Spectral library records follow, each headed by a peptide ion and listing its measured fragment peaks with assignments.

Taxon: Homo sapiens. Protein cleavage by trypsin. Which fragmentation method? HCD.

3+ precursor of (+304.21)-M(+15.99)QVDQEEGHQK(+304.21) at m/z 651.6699
110.071	999	immonium H
167.093	112	internal-GH-CO
195.087	216	internal-GH
227.749	471	?
230.171	127	?
266.011	121	?
305.214	196	intact tag
358.722	236	y3^2
387.236	131	y4^2
388.253	134	?
451.320	896	y1
452.250	269	b1
516.312	184	b2-CH4SO
562.351	287	y2-NH3
572.900	135	?
579.378	846	y2
580.304	232	b2
601.987	262	?
615.377	198	b3-CH4SO
624.667	139	?
630.335	403	precursor-CH4SO^3
716.434	150	y3
730.403	363	b4-CH4SO
773.459	291	y4
794.399	177	b4
858.457	194	?
866.445	218	?
867.448	231	?
867.945	345	?
987.505	208	b6-CH4SO
1045.308	147	?
1116.542	173	b7-CH4SO
1173.566	192	b8-CH4SO
1237.575	161	b8
1511.906	133	?
1578.731	154	?
Match confidence: secure, 99%

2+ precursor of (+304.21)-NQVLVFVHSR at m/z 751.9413
110.071	268	immonium H
112.087	28	immonium R-NH3
120.081	64	immonium F
149.084	33	?
149.195	43	?
149.641	29	?
149.753	31	?
175.119	221	y1
225.098	56	?
230.171	81	?
233.181	41	?
237.134	43	?
262.151	82	y2
305.215	58	intact tag
323.696	36	?
339.177	34	?
364.172	41	?
380.239	69	?
382.183	162	y3-NH3
384.203	39	internal-FVH
399.209	107	y3
419.258	137	b1
429.773	38	?
481.250	31	y4-NH3
498.277	72	y4
519.322	45	a2
547.317	179	b2
618.390	54	a3
628.318	81	y5-NH3
645.344	112	y5
646.388	188	b3
727.387	44	y6-NH3
742.937	31	precursor-H2O^2
743.430	140	precursor-NH3^2
744.413	111	y6
759.469	256	b4
840.473	42	y7-NH3
857.497	158	y7
858.538	231	b5
956.565	105	y8
1005.605	172	b6
1067.599	41	y9-NH3
1084.622	127	y9
1104.672	104	b7
1181.641	47	?
1198.666	83	?
1270.702	64	?
1273.710	83	?
1323.721	69	?
1324.715	161	?
1325.714	172	?
1328.726	111	?
1329.730	119	?
1330.729	133	?
1340.740	249	?
1341.738	743	?
1342.737	999	?
1345.747	566	?
1346.750	664	?
1347.754	722	?
1369.736	34	?
1370.733	35	?
1371.737	44	?
1376.750	33	?
Match confidence: secure, 99%

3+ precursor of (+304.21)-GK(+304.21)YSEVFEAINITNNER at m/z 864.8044
110.071	707	?
120.081	373	immonium F
136.075	285	immonium Y
169.097	146	?
169.134	186	?
175.119	976	y1
197.128	146	?
227.754	176	?
228.134	167	internal-IN
230.171	567	?
232.178	156	?
233.181	394	?
272.172	260	?
305.215	531	intact tag
323.226	166	?
362.237	145	b1
376.253	159	?
388.287	245	?
401.177	159	y3-NH3
418.299	384	?
451.321	956	?
522.822	146	b4^2
531.382	595	?
532.247	157	y4
548.374	363	?
561.299	142	?
564.403	217	?
573.345	204	?
587.343	999	b5^2
622.876	235	?
633.294	509	y5
635.333	184	?
636.875	620	b6^2
710.409	391	b7^2
732.494	557	?
734.403	173	?
746.380	201	y6
760.935	179	?
774.431	151	?
774.931	913	b8^2
793.407	342	?
794.412	709	?
801.521	387	?
810.452	611	b9^2
837.461	149	?
843.397	203	y7-NH3
860.420	863	y7
866.995	191	b10^2
924.014	197	b11^2
973.503	453	y8
1044.541	876	y9
1173.578	468	y10
1207.124	139	?
1207.626	259	?
1210.626	201	?
1215.643	235	?
1216.133	812	?
1320.651	686	y11
1419.715	339	y12
1548.762	153	y13
1635.791	255	y14
1798.852	239	y15
2271.111	248	?
2282.135	142	?
Match confidence: secure, 99%